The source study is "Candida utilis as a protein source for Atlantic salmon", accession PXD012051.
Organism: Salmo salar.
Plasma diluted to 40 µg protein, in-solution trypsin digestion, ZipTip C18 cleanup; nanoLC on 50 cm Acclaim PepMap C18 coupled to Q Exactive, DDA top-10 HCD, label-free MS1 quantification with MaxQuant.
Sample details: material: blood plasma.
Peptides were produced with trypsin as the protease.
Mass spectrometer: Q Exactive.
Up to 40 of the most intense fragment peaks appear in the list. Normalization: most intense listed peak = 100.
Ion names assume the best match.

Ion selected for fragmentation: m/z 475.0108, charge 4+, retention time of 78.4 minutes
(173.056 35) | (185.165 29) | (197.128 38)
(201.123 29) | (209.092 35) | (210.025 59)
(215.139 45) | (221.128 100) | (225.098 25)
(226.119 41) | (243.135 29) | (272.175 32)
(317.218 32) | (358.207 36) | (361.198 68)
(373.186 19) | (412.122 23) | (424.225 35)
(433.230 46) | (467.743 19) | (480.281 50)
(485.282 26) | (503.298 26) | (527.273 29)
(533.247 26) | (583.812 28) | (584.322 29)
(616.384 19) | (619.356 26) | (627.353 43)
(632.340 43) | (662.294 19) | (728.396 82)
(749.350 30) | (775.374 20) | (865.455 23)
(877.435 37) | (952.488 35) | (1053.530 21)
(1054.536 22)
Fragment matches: 317.218 [y3+ +GLK] | 480.281 [y4+ +Y] | 627.353 [y5+ +F] | 728.396 [y6+ +T] | 865.455 [y7+ +H] | 433.230 [y7++] | 952.488 [y8+ +S] | 1053.530 [y9+ +T] | 527.273 [y9++] | 583.812 [y10++ +L] | 503.298 [b4+] | 632.340 [b5+ +E] | 467.743 [y8-H2O++] | 373.186 [b3-NH3+] | 485.282 [b4-H2O+] | 1054.536 [y9+ M+1]
Peptide: FNKLEVLTSHTFYGLK
How sure: 99%
Mods: none; Error: -0.2 ppm; Explained intensity: 39%; Backbone bonds with an ion: 10 of 15; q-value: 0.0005; Observed mass: 1896.014 Da; Residues the ladder does not order: F1-L4, G14-K16